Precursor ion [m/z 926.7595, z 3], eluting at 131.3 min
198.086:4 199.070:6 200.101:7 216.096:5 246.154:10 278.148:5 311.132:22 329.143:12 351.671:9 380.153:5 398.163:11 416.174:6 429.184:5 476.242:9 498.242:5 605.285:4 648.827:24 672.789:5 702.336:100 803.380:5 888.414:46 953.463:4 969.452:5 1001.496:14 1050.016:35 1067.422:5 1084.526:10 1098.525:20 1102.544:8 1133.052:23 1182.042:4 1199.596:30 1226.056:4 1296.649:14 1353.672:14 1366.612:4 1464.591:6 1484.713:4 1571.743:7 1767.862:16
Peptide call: EAQSPS(ph)PPHPVSMGPPTLWPETEAR, 99%
Mods: phosphorylation on S6
Bonds covered: 16 of 24
From protein: Microtubule-associated protein 1A (MAP1A, H9Z8Z8)
Location: 2080-2104
Protein's organism: Macaca mulatta
Fragment matches:
198.086 4 int QS-H2O
199.070 6 ?
200.101 7 int AQ
216.096 5 int QS
246.154 10 y2
278.148 5 ?
311.132 22 b3-H2O
329.143 12 b3
351.671 9 y6++
380.153 5 ?
398.163 11 b4-H2O
416.174 6 b4
429.184 5 ?
476.242 9 y4
498.242 5 ?
605.285 4 y5
648.827 24 y11++
672.789 5 ?
702.336 100 y6
803.380 5 ?
888.414 46 y7
953.463 4 ?
969.452 5 ?
1001.496 14 y8
1050.016 35 y19++
1067.422 5 ?
1084.526 10 y9-H2O
1098.525 20 ?
1102.544 8 y9
1133.052 23 y21-H3PO4++
1182.042 4 y21++
1199.596 30 y10
1226.056 4 ?
1296.649 14 y11
1353.672 14 y12
1366.612 4 ?
1464.591 6 b14-H2O
1484.713 4 y13
1571.743 7 y14
1767.862 16 y16

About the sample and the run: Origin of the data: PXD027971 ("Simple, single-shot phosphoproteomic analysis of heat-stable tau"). The study's record names Macaca mulatta and Rattus norvegicus. Sample conditions: material: dorsolateral prefrontal cortex; time: 25.3 years of age; age group: aged; extract: heat-stable fraction, TiO2 phosphopeptide enrichment. Protease used: trypsin. The instrument was Q Exactive.